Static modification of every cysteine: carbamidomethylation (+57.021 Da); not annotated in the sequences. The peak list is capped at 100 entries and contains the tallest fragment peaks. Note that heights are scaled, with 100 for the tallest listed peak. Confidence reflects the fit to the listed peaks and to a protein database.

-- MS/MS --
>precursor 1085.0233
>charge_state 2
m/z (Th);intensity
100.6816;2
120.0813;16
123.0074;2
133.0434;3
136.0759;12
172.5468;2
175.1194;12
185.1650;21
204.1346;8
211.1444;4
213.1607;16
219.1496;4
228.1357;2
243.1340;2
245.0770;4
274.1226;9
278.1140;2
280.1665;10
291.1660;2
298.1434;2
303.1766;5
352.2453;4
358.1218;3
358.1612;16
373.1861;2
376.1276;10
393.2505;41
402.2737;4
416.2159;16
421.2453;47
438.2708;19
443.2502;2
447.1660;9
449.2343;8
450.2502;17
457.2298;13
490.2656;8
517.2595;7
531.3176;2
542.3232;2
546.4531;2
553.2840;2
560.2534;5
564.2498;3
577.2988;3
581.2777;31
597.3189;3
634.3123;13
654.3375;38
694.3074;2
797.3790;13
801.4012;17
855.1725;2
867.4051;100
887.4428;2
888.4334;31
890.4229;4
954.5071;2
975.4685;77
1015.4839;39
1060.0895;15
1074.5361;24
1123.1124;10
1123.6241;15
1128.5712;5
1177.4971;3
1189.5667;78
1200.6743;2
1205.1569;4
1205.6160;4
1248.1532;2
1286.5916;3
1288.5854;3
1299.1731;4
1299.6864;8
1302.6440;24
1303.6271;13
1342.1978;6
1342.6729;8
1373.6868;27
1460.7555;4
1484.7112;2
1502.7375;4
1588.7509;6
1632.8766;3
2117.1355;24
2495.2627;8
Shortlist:
* (pyro)-QPVICSQAIDVSSFGFFQR	firm
Chemical formula: C98H145N25O29S; Bonds covered: 14 of 18
Peak assignments: 120.0813 -> F immonium, 133.0434 -> C(cam) immonium, 175.1194 -> y1, 185.1650 -> VI-CO internal, 213.1607 -> VI internal, 274.1226 -> IC internal, 280.1665 -> a3, 303.1766 -> y2, 376.1276 -> CSQ internal, 393.2505 -> a4, 421.2453 -> b4, 447.1660 -> CSQA internal, 450.2502 -> y3, 553.2840 -> a5, 564.2498 -> b5-NH3, 581.2777 -> b5, 597.3189 -> y4, 654.3375 -> y5, 801.4012 -> y6, 867.4051 -> b8, 888.4334 -> y7, 975.4685 -> y8, 1074.5361 -> y9, 1189.5667 -> y10, 1302.6440 -> y11, 1373.6868 -> y12, 1484.7112 -> y13-NH3

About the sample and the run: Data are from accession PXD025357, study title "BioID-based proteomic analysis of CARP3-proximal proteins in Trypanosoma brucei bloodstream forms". Sample: Trypanosoma brucei. Sample details: material: cells; time: bloodstream form. Digestion: trypsin. Spectra from Q Exactive. The peak lists were processed by MaxQuant, which moves fragments of known charge to their 1+ m/z.